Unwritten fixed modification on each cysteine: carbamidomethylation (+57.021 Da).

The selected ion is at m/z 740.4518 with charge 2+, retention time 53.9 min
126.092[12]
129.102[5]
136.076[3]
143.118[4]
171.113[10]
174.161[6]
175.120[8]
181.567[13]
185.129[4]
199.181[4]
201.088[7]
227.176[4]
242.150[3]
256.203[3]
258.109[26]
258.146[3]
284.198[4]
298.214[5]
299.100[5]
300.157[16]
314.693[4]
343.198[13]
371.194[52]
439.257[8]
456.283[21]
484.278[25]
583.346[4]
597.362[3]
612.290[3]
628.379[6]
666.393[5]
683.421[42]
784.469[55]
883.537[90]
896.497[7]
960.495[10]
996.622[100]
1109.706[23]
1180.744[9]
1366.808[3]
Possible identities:
* IGEAIIVTPK(+42.01)AK(+42.01)R [strong, 90%]
Elemental formula: C67H118N18O19
Error: +4.7 ppm
Bond coverage: 9 of 12
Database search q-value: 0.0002
Source protein: AP-1 accessory protein LAA1 (LAA1, P39526)
Location: 1472-1484
Species: Saccharomyces cerevisiae
Observed mass: 1478.889 Da
Residues whose order the peaks leave open: P9-K12
Assignments:
- 126.092: immonium K(ac)-NH3
- 143.118: a2
- 171.113: b2
- 175.120: y1
- 185.129: AI internal
- 199.181: II-CO internal
- 201.088: EA internal
- 227.176: II internal
- 242.150: K(+42.01)A internal
- 258.109: GEA internal
- 298.214: AII internal
- 300.157: b3
- 343.198: a4
- 371.194: b4
- 456.283: a5
- 484.278: b5
- 597.362: b6
- 666.393: y5-NH3
- 683.421: y5
- 784.469: y6
- 883.537: y7
- 996.622: y8
- 1109.706: y9
- 1180.744: y10
- 1366.808: y12

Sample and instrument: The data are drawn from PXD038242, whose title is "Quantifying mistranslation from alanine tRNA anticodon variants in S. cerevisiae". Species sampled: Saccharomyces cerevisiae. The proteins had been digested by trypsin. Measured on Orbitrap Eclipse (HCD).